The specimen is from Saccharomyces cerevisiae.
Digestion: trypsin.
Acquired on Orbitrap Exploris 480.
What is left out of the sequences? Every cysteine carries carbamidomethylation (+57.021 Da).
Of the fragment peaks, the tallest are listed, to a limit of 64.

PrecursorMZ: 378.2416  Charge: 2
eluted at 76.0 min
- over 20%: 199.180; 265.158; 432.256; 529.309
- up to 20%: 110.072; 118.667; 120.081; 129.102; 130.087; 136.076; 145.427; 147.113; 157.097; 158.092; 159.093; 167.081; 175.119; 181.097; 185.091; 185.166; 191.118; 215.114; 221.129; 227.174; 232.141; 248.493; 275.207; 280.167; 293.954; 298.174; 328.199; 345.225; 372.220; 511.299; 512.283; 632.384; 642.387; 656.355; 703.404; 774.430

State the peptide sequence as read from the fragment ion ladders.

Precursor at m/z 378.2416 and 2+, hence neutral mass 754.469 Da.

The y ladder begins at 19.018 (water plus a proton) and is read from the C-terminus:
y1 175.119: +156.101 = R
y2 232.141: +57.022 = G
y3 345.225: +113.084 = L/I
y4 432.256: +87.031 = S
y5 529.309: +97.053 = P
y6 642.387: +113.078 = L/I
Going from the last y ion to the whole peptide (MH+): 113.09 = L/I

Spectrum assigned to LLPSLGR (calc. 754.470 Da). The masses do not tell L from I, so that choice is not read from the ladders.

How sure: confident, 99%
Fragment ions:
157.097 → int PS-CO
158.092 → y1-NH3
167.081 → int PS-H2O
175.119 → y1
185.091 → int PS
199.180 → a2
215.114 → y2-NH3
227.174 → b2
232.141 → y2
265.158 → y5 2+
280.167 → int LPS-H2O
298.174 → int LPS
328.199 → y3-NH3
345.225 → y3
432.256 → y4
511.299 → y5-H2O
512.283 → y5-NH3
529.309 → y5
642.387 → y6